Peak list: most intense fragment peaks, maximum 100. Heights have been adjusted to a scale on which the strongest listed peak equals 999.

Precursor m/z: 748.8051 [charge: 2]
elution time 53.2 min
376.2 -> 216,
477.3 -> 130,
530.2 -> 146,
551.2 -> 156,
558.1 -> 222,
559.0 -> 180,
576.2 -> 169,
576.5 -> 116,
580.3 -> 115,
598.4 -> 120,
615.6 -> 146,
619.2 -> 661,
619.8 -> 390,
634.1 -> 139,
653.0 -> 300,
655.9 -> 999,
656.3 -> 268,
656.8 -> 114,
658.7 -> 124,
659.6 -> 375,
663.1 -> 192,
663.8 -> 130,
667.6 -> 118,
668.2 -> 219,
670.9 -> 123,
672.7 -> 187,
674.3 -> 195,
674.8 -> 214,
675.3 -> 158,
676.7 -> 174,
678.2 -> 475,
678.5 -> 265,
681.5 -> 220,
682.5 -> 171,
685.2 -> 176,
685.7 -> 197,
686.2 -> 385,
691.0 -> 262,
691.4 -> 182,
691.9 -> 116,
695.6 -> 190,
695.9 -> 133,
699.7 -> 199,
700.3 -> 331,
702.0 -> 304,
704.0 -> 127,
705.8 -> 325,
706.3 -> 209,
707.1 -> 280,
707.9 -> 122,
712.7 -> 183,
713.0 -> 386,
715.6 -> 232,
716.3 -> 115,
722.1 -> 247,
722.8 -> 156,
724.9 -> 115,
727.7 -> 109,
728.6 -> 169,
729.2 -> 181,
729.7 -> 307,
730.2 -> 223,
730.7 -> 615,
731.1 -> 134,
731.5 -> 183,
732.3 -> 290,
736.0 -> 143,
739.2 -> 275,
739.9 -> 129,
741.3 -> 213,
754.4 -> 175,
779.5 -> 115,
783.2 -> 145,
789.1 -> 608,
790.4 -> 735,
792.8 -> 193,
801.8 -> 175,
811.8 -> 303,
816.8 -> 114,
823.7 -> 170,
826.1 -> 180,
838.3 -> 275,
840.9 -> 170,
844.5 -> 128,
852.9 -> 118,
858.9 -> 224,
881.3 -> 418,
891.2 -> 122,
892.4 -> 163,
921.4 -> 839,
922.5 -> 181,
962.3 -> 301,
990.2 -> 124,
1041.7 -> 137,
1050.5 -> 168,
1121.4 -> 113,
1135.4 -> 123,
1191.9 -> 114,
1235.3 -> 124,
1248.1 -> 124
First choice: ECEDVMDWINDK (fair, 70%)
Peaks accounted for:
376.2 y3
477.3 b4
558.1 b5-H2O
576.2 b5
707.1 b6
707.9 b6 isotope
739.9 precursor-H2O^2+
790.4 y6
921.4 y7
922.5 y7 isotope
1121.4 b9
1135.4 y9

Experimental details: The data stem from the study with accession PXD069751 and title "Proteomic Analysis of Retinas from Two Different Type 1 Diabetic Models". The analysed material came from Mus musculus. Sample details: material: retina. Protein digestion was performed with trypsin. Precursors were fragmented using CID; instrument: Orbitrap Eclipse. Fragment masses are of low resolution, good to about 0.5 m/z.